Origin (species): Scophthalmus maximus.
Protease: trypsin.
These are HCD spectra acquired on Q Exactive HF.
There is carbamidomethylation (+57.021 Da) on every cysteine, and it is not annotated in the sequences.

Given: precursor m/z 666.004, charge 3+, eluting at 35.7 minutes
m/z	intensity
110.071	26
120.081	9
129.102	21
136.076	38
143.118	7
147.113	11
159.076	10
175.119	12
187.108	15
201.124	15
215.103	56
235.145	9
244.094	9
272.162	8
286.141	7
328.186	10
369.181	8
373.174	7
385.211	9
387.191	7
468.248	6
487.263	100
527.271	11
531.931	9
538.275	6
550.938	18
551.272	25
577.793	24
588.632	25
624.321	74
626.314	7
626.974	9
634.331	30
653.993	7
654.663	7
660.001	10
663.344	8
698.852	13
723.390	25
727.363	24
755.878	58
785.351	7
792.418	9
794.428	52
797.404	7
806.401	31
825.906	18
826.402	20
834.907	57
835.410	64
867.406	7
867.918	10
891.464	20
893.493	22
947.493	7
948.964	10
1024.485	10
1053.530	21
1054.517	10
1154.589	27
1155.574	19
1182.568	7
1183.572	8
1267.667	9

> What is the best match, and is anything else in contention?
VDLGTGGELTCVAVHPGGTR
Match confidence: high

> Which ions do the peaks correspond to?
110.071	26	immonium H
120.081	9	n/a
129.102	21	n/a
136.076	38	n/a
143.118	7	n/a
147.113	11	n/a
159.076	10	int(GT)
175.119	12	y(1)
187.108	15	a(2)
201.124	15	n/a
215.103	56	b(2)
235.145	9	n/a
244.094	9	int(GGE)
272.162	8	int(LGT)
286.141	7	int(DLG)
328.186	10	b(3)
369.181	8	n/a
373.174	7	n/a
385.211	9	b(4)
387.191	7	int(DLGT)
468.248	6	b(5)-H2O
487.263	100	y(5)
527.271	11	y(10)^2
531.931	9	n/a
538.275	6	n/a
550.938	18	n/a
551.272	25	n/a
577.793	24	y(11)^2
588.632	25	n/a
624.321	74	y(6)
626.314	7	n/a
626.974	9	n/a
634.331	30	y(12)^2
653.993	7	n/a
654.663	7	n/a
660.001	10	precursor-H2O^3
663.344	8	n/a
698.852	13	y(13)^2
723.390	25	y(7)
727.363	24	y(14)^2
755.878	58	y(15)^2
785.351	7	n/a
792.418	9	n/a
794.428	52	y(8)
797.404	7	y(16)-H2O^2
806.401	31	y(16)^2
825.906	18	y(17)-H2O^2
826.402	20	y(17)-NH3^2
834.907	57	y(17)^2
835.410	64	y(17)^2 iso1
867.406	7	n/a
867.918	10	n/a
891.464	20	y(18)^2
893.493	22	y(9)
947.493	7	n/a
948.964	10	y(19)^2
1024.485	10	n/a
1053.530	21	y(10)
1054.517	10	n/a
1154.589	27	y(11)
1155.574	19	n/a
1182.568	7	n/a
1183.572	8	n/a
1267.667	9	y(12)

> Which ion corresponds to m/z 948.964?
m/z: 948.964 | Ion: y(19)^2 | Description: the last 19 residues (DLGTGGELTCVAVHPGGTR), charge 2+

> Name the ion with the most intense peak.
The peak at m/z 487.263 is the ion y(5), which here means the last 5 residues (PGGTR), charge 1+.

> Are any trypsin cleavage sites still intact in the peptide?
None present.